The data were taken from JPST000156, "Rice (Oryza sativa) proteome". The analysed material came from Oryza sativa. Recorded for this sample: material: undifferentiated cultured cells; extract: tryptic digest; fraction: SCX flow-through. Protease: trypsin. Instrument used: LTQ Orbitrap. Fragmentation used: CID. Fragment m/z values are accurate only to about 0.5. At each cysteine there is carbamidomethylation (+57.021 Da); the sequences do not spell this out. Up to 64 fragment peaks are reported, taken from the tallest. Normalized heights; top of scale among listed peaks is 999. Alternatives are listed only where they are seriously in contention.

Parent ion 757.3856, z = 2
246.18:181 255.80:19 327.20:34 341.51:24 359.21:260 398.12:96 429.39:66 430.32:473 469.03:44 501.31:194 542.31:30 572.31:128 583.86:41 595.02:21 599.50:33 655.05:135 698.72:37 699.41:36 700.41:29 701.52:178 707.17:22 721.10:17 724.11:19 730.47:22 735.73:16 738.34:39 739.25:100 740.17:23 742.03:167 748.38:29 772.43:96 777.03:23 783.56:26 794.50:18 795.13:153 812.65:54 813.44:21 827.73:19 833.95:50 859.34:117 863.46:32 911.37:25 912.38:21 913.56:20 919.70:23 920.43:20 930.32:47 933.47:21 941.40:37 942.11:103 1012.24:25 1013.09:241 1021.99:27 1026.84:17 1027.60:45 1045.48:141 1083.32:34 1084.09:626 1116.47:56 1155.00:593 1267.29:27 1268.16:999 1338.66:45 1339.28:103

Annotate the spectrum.
246.18 [y2+ +AR], 359.21 [y3+ +I], 501.31 [y5+ +AA], 572.31 [y6+ +A], 772.43 [y8+ +AE], 859.34 [y9+ +S], 930.32 [y10+ +A], 1045.48 [y11+ +D], 1116.47 [y12+ +A], 327.20 [b4+], 398.12 [b5+ +A], 469.03 [b6+ +A], 655.05 [b8+ +DA], 742.03 [b9+ +S], 942.11 [b11+ +AE], 1013.09 [b12+ +A], 1084.09 [b13+ +A], 1339.28 [b16+ +AIA], 795.13 [b10-H2O+], 430.32 [y4+ or y9++], 748.38 [parent-H2O++]

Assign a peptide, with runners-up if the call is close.
[+42.0106]-AAAAAADASAEAAAIAR
Reliability: 0.99